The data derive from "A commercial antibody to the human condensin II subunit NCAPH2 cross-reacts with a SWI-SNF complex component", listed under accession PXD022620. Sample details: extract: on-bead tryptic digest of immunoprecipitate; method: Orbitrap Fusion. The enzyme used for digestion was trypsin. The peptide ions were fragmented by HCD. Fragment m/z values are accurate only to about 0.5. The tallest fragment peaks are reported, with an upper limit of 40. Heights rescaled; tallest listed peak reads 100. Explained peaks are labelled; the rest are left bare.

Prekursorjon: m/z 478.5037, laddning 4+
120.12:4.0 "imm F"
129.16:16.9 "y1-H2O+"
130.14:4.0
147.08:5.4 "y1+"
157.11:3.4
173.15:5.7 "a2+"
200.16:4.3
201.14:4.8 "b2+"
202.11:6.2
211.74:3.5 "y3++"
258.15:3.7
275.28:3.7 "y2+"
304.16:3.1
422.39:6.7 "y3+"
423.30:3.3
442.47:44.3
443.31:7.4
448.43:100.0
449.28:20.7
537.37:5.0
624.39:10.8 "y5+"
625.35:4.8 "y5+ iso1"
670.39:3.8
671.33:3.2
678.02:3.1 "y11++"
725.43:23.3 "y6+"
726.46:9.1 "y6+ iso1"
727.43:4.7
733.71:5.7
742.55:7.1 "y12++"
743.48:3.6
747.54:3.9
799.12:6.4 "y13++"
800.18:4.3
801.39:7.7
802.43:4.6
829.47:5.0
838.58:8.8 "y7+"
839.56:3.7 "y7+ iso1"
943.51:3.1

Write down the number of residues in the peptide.
16 residues in total.

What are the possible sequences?
ISNLEKEQMLTSDFKK (high, 99%)

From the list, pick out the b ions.
b2.

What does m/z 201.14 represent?
That's b2+ at m/z 201.14, in other words the first 2 residues (IS), charge 1+.